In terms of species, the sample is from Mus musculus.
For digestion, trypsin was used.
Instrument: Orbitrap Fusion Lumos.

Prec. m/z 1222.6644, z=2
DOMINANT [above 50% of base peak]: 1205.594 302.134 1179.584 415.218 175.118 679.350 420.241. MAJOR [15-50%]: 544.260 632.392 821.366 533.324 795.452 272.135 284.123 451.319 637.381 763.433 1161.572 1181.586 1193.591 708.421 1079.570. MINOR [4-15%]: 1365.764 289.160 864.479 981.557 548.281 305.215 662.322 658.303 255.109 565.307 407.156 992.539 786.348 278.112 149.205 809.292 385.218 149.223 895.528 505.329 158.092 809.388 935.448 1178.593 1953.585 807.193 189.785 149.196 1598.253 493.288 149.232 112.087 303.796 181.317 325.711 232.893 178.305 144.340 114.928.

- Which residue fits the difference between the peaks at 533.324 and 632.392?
  Subtraction gives 99.068, which matches the residue mass of valine (V) (99.068).

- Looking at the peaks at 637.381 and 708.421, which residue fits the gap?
  Difference 71.040, in line with alanine (A) (residue mass 71.037).

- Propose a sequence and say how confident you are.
  [TMTpro]-DIVMTQSPSSLSVSAGEK[TMTpro]
Confidence: 0.99
Runners-up: nothing close

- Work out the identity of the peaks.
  [(420.241, "b_1"), (632.392, "b_3"), (533.324, "b_2"), (795.452, "y_5"), (451.319, "y_1"), (637.381, "y_3"), (763.433, "b_4"), (708.421, "y_4"), (1079.570, "b_7"), (1365.764, "y_11"), (864.479, "b_5"), (981.557, "y_7"), (305.215, "cleaved tag"), (992.539, "b_6"), (505.329, "a_2")]

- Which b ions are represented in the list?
  b1, b2, b3, b4, b5, b6 and b7.

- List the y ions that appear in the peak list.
  y1, y3, y4, y5, y7 and y11.

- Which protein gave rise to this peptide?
  Immunoglobulin kappa variable 8-28 (Igkv8-28, A0A0G2JE47), residues 21 to 38.